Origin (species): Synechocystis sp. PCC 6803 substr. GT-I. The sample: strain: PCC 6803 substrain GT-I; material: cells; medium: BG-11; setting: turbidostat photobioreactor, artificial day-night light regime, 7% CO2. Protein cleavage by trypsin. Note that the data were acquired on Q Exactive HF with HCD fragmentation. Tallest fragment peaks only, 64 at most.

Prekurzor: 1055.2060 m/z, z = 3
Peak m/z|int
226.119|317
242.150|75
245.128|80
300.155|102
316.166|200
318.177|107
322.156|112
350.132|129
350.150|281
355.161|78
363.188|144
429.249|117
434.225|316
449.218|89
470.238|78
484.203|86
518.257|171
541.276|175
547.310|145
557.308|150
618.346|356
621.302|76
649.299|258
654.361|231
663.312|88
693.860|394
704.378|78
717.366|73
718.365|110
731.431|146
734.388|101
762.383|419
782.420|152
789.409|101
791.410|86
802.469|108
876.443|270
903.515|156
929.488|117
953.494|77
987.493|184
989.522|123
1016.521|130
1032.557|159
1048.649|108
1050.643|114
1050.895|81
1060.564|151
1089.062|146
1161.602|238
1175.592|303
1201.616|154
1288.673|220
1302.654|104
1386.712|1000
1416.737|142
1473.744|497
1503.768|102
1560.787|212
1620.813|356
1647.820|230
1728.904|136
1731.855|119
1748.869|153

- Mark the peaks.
  y(3) at 363.19 | y(4) at 434.23 | y(5) at 547.31 | y(6) at 618.35 | y(7) at 731.43 | y(8) at 802.47 | y(9) at 903.52 | y(10) at 1032.56 | y(11) at 1161.60 | y(13) at 1386.71 | y(13)^2 at 693.86 | y(14) at 1473.74 | y(15) at 1620.81 | y(16) at 1748.87 | y(20)^2 at 1089.06 | y(22)^2 at 1201.62 | b(2) at 350.15 | b(3) at 449.22 | b(5) at 649.30 | b(6) at 762.38 | b(8) at 987.49 | b(11) at 1302.65 | y(16)-NH3 at 1731.86 | a(2) at 322.16 | a(5) at 621.30 | a(6) at 734.39 | PQ internal at 226.12 | IQ internal at 242.15 | PF internal at 245.13 | VEA internal at 300.16 | PFA internal at 316.17 | PQE internal at 355.16 | PFAI internal at 429.25 | PQPF internal at 470.24 | PQEE internal at 484.20 | PQPFA internal at 541.28 | PFAIQ internal at 557.31 | PQPFAI internal at 654.36 | PFAIQF internal at 704.38

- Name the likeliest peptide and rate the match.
  - YWVEALPQPFAIQFSPQEETAIAIASEK (prob. 0.99)